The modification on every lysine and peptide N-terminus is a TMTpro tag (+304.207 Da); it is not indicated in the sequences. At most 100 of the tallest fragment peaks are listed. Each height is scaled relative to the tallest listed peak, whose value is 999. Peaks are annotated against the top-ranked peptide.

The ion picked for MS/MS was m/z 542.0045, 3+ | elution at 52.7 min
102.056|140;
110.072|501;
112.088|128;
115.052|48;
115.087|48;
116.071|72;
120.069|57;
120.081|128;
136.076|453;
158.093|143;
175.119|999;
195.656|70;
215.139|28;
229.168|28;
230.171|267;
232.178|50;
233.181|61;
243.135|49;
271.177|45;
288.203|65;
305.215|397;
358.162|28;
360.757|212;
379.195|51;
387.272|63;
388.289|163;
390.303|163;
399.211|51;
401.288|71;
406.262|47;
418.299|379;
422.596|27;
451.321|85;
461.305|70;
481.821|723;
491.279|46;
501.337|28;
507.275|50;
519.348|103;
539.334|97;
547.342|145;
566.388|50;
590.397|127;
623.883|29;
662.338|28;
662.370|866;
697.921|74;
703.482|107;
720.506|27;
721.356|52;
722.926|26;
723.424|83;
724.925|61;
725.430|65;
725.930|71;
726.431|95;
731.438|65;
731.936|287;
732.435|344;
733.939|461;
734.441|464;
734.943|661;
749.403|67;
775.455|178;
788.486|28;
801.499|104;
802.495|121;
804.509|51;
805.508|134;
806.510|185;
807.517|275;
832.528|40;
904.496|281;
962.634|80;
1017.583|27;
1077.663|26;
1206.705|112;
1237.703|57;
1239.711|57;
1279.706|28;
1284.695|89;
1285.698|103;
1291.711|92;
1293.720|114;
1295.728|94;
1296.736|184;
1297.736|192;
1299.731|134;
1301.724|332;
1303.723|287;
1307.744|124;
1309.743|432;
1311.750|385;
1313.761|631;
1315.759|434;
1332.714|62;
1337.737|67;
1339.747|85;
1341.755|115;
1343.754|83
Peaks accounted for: y1 +R at 175.119; y3 +LK at 720.506; y3++ at 360.757; y5 +LE at 962.634; y5++ at 481.821; y6 +D at 1077.663; y6++ at 539.334; y7 +E at 1206.705; b1 +L at 418.299; b2 +E at 547.342; b3 +D at 662.370; b4 +L at 775.455; b5 +E at 904.496; b6 +L at 1017.583; y1-NH3 at 158.093; y2-NH3 at 590.397; y3-NH3 at 703.482; y4-NH3 at 832.528; a1 at 390.303; a2 at 519.348; internal EDL at 358.162; imm(E) at 102.056; imm(R-NH3) at 112.088; intact tag at 305.215
Possible identities: {"LEDLELKR": "confident, 99%"}
Modified residues: only the fixed ones | Formula: C60[13C]14H128N14[15N]4O21 | Theoretical neutral mass: 1622.9853 Da | Matched intensity: 34% | Bonds covered: 7 of 7 | Species: Mus musculus | Residues whose order the peaks leave open: none

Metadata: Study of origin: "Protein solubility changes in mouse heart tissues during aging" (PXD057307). Species sampled: Mus musculus. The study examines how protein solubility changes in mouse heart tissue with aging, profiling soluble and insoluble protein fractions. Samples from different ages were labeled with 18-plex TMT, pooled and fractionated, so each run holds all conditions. Tissue fractions run on short SDS gels, in-gel trypsin digestion, 18-plex TMT labeling, pooled, basic pH reverse phase fractionation, nano C18 90 min gradient, Q Exactive HF data-dependent acquisition with HCD. Sample details: material: heart tissue; fraction: 40. Enzyme: trypsin. MS instrument: Q Exactive HF | fragmentation: HCD.